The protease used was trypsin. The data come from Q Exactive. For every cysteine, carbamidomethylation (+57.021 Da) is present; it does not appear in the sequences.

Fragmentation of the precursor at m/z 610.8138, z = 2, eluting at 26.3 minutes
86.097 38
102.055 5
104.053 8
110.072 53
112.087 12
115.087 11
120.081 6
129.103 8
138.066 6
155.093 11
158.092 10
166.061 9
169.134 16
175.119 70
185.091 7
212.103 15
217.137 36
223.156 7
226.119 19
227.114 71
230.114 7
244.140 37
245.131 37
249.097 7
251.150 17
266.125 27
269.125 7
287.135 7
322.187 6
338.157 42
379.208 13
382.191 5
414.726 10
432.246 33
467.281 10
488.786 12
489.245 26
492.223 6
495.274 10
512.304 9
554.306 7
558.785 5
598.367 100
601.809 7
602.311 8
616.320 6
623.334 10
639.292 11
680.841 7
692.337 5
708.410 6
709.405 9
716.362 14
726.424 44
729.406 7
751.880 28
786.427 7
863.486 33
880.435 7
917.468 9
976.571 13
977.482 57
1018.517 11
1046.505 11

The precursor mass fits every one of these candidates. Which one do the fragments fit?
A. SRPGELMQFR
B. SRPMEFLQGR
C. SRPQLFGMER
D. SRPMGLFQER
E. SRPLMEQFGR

Best fit: C
Matched b and y ions: 7 for A, 6 for B, 11 for C, 7 for D and 7 for E.

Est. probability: 99%
Annotation: 227.114 b2-NH3+; 175.119 y1+; 977.482 y8+; 86.097 L/I immonium; 244.140 b2+; 489.245 y8++; 112.087 R-NH3 immonium; 1046.505 b9+; 639.292 y5+; 1018.517 a9+; 158.092 y1-NH3+; 917.468 b8+; 104.053 M immonium; 602.311 precursor-H2O++ isotope; 786.427 b7+; 880.435 y7+; 729.406 b6+; 601.809 precursor-H2O++; 287.135 y2-NH3+; 120.081 F immonium; 492.223 y4+; 558.785 y9-NH3++; 102.055 E immonium